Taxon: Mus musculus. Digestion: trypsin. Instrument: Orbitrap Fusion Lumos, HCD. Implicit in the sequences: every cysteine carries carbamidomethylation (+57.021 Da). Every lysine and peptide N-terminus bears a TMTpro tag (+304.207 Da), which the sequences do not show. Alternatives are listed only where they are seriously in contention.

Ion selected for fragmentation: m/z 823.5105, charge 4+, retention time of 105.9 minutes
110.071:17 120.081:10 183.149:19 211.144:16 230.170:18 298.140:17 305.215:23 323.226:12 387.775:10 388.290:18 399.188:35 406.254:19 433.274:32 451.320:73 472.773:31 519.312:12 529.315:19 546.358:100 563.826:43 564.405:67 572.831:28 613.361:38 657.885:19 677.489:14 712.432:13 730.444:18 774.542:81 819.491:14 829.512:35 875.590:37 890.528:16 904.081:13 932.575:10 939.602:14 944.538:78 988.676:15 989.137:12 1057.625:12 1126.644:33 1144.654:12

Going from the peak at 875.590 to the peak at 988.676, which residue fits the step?
A gap of 113.086 fits leucine or isoleucine (L/I), residue mass 113.084.

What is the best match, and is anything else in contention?
QLPSVDISVAVATDKGLITPIIK
Confidence: confident, 99%
Not ruled out: none found

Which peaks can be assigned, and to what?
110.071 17 none
120.081 10 none
183.149 19 LP-CO internal
211.144 16 LP internal
230.170 18 none
298.140 17 none
305.215 23 cleaved tag
323.226 12 none
387.775 10 y4²⁺
388.290 18 none
399.188 35 PSVD internal
406.254 19 none
433.274 32 b1
451.320 73 y1
472.773 31 none
519.312 12 none
529.315 19 none
546.358 100 b2
563.826 43 none
564.405 67 y2
572.831 28 none
613.361 38 none
657.885 19 none
677.489 14 y3
712.432 13 b4-H2O
730.444 18 b4
774.542 81 y4
819.491 14 none
829.512 35 b5
875.590 37 y5
890.528 16 none
904.081 13 y11²⁺
932.575 10 none
939.602 14 y12²⁺
944.538 78 b6
988.676 15 y6
989.137 12 y13²⁺
1057.625 12 b7
1126.644 33 b8-H2O
1144.654 12 b8

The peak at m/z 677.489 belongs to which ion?
m/z 677.489 corresponds to y3, i.e. the last 3 residues (IIK), charge 1+.

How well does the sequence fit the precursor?
Using the theoretical m/z of 823.5084, one obtains an error of +2.5 ppm.